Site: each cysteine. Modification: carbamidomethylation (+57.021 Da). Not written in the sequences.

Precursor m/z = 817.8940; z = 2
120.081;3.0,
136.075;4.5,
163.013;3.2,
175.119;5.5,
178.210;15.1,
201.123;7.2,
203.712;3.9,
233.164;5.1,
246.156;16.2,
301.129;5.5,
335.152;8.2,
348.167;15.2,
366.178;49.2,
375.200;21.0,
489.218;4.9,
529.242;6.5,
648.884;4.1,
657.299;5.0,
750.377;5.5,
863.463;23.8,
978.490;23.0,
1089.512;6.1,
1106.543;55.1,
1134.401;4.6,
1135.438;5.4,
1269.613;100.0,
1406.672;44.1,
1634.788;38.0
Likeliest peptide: DIHYQDLLFDEAR 99%
PTMs: none; Intensity explained: 88%; Residues the ladder does not order: D1-I2, L8-D10
Peak labels: 1269.613 (y10), 1106.543 (y9), 366.178 (b3), 1406.672 (y11), 1634.788 (parent), 863.463 (y7), 978.490 (y8), 375.200 (y3), 246.156 (y2), 348.167 (b3-H2O), 201.123 (a2), 529.242 (b4), 301.129 (int(HY)), 175.119 (y1), 750.377 (y6), 657.299 (b5), 136.075 (imm. Y), 120.081 (imm. F)

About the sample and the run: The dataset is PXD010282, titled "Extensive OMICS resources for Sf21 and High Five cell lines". Species in the dataset: Spodoptera frugiperda and Trichoplusia ni. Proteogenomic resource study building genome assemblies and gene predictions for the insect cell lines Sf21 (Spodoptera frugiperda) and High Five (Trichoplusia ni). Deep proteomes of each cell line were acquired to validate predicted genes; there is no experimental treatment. Enzyme used for proteolysis: trypsin. Multiply charged fragments may be listed at their singly charged m/z, since the data were charge-deconvoluted.